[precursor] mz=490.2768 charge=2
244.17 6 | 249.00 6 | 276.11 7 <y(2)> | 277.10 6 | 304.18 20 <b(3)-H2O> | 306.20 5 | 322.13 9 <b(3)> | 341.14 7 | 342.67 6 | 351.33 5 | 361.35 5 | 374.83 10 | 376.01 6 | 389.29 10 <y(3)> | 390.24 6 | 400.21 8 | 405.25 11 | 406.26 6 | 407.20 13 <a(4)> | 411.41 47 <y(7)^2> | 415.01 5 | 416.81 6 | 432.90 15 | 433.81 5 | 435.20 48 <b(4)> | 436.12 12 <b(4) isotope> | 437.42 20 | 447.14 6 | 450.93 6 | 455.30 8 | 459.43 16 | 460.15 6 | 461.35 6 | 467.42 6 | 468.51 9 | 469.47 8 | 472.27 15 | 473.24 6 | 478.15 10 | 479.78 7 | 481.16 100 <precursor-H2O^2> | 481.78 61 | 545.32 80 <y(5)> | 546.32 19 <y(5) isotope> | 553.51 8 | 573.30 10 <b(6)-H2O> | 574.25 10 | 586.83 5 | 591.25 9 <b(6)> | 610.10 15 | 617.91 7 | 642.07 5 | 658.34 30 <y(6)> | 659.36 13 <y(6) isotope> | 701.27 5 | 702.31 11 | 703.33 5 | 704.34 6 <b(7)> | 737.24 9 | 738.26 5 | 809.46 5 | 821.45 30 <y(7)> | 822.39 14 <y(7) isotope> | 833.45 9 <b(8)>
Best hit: GTYLGVIEK
Conf.: 99%
Alternative assignments: none in contention
Elemental formula: C45H74N10O14 | Monoisotopic mass: 978.5386 Da | Stretches of unproven order: G1-T2, G5-V6

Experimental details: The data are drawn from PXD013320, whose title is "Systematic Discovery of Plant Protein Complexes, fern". Organism: Ceratopteris richardii. The sample was digested using trypsin. Acquisition was done on Orbitrap Fusion. MS2 resolution: low (0.5 m/z tolerance).